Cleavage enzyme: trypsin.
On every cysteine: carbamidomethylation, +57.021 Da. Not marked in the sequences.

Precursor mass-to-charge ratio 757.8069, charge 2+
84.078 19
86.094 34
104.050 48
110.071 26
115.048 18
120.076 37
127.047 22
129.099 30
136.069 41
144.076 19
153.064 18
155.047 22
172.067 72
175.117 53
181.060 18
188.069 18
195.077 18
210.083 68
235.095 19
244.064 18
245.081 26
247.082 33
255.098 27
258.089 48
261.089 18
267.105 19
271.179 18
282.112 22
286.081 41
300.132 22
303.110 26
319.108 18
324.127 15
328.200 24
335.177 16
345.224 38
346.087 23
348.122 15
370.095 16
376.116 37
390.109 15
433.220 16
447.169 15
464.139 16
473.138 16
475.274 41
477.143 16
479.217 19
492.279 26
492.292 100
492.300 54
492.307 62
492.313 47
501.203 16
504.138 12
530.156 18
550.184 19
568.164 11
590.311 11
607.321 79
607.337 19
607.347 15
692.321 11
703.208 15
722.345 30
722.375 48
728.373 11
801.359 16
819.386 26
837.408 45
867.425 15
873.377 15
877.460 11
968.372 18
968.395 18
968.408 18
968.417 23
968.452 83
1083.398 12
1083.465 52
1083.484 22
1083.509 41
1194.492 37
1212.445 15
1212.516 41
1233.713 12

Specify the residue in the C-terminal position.
R, that is, arginine.

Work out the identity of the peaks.
y4+ = 492.292, y5+ = 607.321, b2+ = 172.067, y1+ = 175.117, y9+ = 1083.465, y10+ = 1212.516, b3-NH3+ = 286.081, y4-NH3+ = 475.274, y3+ = 345.224, internal MED = 376.116, y10-H2O+ = 1194.492, Imm-L/I = 86.094, y6+ = 722.345, y7-H2O+ = 819.386, b3+ = 303.110, y3-NH3+ = 328.200, internal DDD = 346.087, y8+ = 968.417, b2-NH3+ = 155.047, a2+ = 144.076, y2-NH3+ = 271.179, b5-NH3+ = 530.156

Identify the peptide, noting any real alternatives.
GNMEDMDDDFGLR 99%

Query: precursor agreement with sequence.
Calc. m/z 757.7979, error +11.8 ppm.

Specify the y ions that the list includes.
y1, y3, y4, y5, y6, y8, y9 and y10.